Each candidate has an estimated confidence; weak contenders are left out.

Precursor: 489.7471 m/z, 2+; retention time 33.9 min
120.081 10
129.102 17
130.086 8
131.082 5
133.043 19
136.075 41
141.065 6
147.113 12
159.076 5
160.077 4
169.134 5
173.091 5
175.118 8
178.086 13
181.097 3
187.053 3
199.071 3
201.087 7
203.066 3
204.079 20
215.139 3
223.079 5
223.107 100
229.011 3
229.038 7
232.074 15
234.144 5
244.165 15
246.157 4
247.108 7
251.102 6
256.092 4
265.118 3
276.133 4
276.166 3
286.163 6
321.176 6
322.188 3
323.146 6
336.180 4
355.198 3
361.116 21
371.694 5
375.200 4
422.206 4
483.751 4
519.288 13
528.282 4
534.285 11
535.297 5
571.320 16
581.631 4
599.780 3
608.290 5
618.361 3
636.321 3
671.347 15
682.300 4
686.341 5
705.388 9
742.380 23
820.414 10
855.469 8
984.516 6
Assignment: ASDSVFQPK - confident
Modified residues: none | Share of listed intensity explained: 20% | Bonds covered: 6 of 8 | Precursor neutral mass: 977.480 Da | Stretches of unproven order: A1-S2, F6-Q7
Explained peaks: 120.081 is F immonium, 129.102 is y1-H2O, 130.086 is y1-NH3, 131.082 is a2, 141.065 is b2-H2O, 147.113 is y1, 159.076 is b2, 244.165 is y2, 256.092 is b3-H2O, 355.198 is y3-NH3, 519.288 is y4, 618.361 is y5, 705.388 is y6, 820.414 is y7
Apparently also in the isolation window: SYC[Carbamidomethyl]AEIAHNVSSK (3+, m/z 489.23): 234.144 is y2, 251.102 is b2, 321.176 is y3, 534.285 is y5, 671.347 is y6, 742.380 is y7, 855.469 is y8, 984.516 is y9

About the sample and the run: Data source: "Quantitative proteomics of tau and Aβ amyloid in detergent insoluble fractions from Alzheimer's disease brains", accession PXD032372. The analysed material came from Homo sapiens. Experimental condition: material: frontal cortex; clinical group: Alzheimer's disease. The protease used was trypsin. Fragmentation by HCD; spectra measured on Orbitrap Eclipse.